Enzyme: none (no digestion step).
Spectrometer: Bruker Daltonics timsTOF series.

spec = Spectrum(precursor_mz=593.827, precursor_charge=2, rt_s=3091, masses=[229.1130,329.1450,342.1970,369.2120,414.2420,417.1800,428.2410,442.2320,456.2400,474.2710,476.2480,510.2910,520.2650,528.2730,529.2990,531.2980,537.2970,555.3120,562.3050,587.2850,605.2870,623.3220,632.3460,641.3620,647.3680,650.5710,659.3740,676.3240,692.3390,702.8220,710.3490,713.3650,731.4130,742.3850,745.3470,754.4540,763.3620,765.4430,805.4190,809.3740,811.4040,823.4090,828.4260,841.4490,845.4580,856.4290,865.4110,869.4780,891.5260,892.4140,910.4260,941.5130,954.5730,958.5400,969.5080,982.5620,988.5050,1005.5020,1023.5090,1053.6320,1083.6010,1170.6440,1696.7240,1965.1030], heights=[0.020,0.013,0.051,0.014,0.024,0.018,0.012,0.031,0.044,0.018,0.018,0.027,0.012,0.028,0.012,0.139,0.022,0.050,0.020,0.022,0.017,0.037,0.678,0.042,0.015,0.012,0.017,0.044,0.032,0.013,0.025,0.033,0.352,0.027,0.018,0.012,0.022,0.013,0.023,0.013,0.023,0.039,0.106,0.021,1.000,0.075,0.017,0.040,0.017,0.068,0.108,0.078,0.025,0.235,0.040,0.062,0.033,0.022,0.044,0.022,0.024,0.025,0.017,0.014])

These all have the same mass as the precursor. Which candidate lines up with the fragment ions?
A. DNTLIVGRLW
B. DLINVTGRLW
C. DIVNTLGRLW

B

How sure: 99%
Ion assignments:
y3: 474.27
y4: 531.30
y5: 632.35
y6: 731.41
y7: 845.46
y8: 958.54
b2: 229.11
b3: 342.20
b4: 456.24
b5: 555.31
b7: 713.37
b8: 869.48
b9: 982.56
y7-NH3: 828.43
y8-NH3: 941.51
y9-H2O: 1053.63
b5-H2O: 537.30
a4: 428.24
a9: 954.57
internal VTGR: 414.24
Another precursor seems to contribute: AEFKEAFSLF, 2+, precursor 594.80. Ions: b4 476.25, b5 605.29, b6 676.32, y7 841.45, b8 910.43, y8 988.51, b9 1023.51